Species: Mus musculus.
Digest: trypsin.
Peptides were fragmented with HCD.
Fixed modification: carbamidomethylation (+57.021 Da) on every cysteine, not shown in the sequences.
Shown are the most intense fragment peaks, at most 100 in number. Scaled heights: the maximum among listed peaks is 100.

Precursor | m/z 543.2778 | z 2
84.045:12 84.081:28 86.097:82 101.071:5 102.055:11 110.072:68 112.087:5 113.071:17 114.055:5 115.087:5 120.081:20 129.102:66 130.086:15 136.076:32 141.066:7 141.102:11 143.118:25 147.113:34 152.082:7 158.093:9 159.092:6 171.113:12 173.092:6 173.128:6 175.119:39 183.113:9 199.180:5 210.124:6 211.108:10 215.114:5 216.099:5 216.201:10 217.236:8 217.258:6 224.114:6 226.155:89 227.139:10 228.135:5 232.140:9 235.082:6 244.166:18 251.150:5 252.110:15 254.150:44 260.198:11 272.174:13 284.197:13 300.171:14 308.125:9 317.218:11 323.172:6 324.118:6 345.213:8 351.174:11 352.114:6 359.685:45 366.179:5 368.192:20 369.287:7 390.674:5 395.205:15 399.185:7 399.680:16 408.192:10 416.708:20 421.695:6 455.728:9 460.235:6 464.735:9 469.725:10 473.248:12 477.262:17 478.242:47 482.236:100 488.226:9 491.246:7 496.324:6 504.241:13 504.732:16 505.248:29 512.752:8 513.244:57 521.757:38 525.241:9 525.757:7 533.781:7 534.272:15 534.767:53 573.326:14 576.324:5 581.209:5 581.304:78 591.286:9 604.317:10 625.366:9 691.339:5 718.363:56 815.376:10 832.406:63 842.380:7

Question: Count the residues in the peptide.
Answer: Peptide length = 9 residues.

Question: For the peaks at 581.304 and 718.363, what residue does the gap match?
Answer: Here the gap is 137.059, a match for histidine (H) with its residue mass of 137.059.

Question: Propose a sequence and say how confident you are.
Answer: [+26.0157]-NLNHVSYGR (90%)

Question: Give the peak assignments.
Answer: [(86.097, "L/I immonium"), (110.072, "H immonium"), (112.087, "R-17 immonium"), (113.071, "a1"), (136.076, "Y immonium"), (141.066, "b1"), (158.093, "y1-17"), (175.119, "y1"), (215.114, "y2-17"), (224.114, "int NH-28"), (226.155, "a2"), (228.135, "int LN"), (232.140, "y2"), (252.110, "int NH"), (254.150, "b2"), (308.125, "int SYG"), (351.174, "y6-17^2+"), (359.685, "y6^2+"), (368.192, "b3"), (395.205, "y3"), (408.192, "y7-17^2+"), (416.708, "y7^2+"), (464.735, "y8-17^2+"), (473.248, "y8^2+"), (482.236, "y4"), (488.226, "b4-17"), (505.248, "b4"), (534.272, "p-18^2+"), (534.767, "p-17^2+"), (576.324, "a5"), (581.304, "y5"), (604.317, "b5"), (718.363, "y6"), (815.376, "y7-17"), (832.406, "y7")]